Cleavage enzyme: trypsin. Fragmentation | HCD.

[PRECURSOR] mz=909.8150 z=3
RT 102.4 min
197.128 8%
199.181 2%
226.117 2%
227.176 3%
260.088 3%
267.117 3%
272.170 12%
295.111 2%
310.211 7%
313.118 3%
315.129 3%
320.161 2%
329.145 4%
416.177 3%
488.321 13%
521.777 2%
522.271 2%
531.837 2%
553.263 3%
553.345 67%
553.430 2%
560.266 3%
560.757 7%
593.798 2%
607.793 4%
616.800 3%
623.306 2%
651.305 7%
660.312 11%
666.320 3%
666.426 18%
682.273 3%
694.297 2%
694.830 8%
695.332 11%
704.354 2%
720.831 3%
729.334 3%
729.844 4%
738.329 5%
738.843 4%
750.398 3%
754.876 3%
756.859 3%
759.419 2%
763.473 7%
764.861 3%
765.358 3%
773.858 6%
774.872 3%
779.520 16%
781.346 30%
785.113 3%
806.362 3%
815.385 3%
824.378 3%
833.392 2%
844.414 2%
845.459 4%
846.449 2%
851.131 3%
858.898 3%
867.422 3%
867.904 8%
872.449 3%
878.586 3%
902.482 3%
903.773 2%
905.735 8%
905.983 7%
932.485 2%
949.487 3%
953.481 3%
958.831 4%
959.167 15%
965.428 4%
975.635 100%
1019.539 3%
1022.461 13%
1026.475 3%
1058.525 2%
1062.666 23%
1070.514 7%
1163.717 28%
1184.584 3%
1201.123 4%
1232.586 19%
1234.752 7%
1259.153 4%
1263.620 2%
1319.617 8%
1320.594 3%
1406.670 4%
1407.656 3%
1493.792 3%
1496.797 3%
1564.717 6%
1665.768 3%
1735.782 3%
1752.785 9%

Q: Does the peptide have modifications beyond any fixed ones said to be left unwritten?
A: Yes, the peptide bears carbamylation on the N-terminus.

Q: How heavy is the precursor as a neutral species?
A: Multiplying (m/z − 1.00728) by 3 gives a neutral mass of 2726.423 Da.

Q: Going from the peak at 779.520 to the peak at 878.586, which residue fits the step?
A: The match is valine (V): gap 99.066, residue mass 99.068.

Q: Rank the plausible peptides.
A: (+43.01)-DTPTSHVPSGPLSSSATSPVLLPALPR
ID confidence: high
Alternatives: nothing close

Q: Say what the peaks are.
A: y2 272.170 | y5 553.345 | y6 666.426 | y7 779.520 | y8 878.586 | y9 975.635 | y9^2+ 488.321 | y10 1062.666 | y10^2+ 531.837 | y11 1163.717 | y12 1234.752 | b2 260.088 | b6 682.273 | b7 781.346 | b9 965.428 | b10 1022.461 | b11^2+ 560.266 | b12 1232.586 | b12^2+ 616.800 | b13 1319.617 | b13^2+ 660.312 | b14 1406.670 | b16 1564.717 | b17 1665.768 | b17^2+ 833.392 | b18 1752.785 | b12-18^2+ 607.793 | b13-18^2+ 651.305 | b14-18^2+ 694.830 | b15-18^2+ 738.329 | b16-18^2+ 773.858 | b17-18^2+ 824.378 | b18-18^2+ 867.904 | a3 329.145 | internal VP 197.128 | internal LL-28 199.181 | internal LL 227.176 | internal PVL 310.211 | b14-18^2+ iso1 695.332